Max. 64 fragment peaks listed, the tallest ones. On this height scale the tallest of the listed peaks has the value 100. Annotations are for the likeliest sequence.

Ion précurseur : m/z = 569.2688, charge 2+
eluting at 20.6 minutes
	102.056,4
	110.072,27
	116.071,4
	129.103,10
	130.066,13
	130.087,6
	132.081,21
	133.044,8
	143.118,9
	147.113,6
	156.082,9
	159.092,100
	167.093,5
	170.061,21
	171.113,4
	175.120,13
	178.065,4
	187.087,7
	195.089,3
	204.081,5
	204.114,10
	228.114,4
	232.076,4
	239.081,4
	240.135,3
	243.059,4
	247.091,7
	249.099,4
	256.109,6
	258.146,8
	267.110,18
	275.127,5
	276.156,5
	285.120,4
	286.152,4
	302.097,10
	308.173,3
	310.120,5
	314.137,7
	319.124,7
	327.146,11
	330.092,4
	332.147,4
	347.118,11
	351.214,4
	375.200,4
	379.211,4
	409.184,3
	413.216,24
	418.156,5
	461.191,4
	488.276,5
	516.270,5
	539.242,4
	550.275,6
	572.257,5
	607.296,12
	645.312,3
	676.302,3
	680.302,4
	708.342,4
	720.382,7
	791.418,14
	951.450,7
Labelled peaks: W immonium 159.092, H immonium 110.072, y3 413.216, int HE 267.110, y7 791.418, y5 607.296, b2 347.118, y1-18 129.103, int IG-28 143.118, C(cam) immonium 133.044, y2-18 258.146, y8 951.450, y6 720.382, a2 319.124, y1 147.113, y1-17 130.087, y4 550.275, int C[Carbamidomethyl]A-28 204.081, b3 418.156, y2 276.156, int GH-28 167.093, int HH 275.127, int AIGH 379.211, E immonium 102.056, int C[Carbamidomethyl]A 232.076, int HE-18 249.099, int IG 171.113, int GHH 332.147, int GHHE 461.191, int GH 195.089, int IGH 308.173
Plausible peptides:
  WC[Carbamidomethyl]AIGHHEK - 99%
Mods: carbamidomethylation on C2
Theoretical neutral mass: 1136.5185 Da
Mass error: +4.0 ppm
Precursor neutral mass: 1136.523 Da
Order taken from the database: none

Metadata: The sample was sourced from Equus caballus. The proteins underwent trypsin digestion. The mass spectrometer used for acquisition was Q Exactive.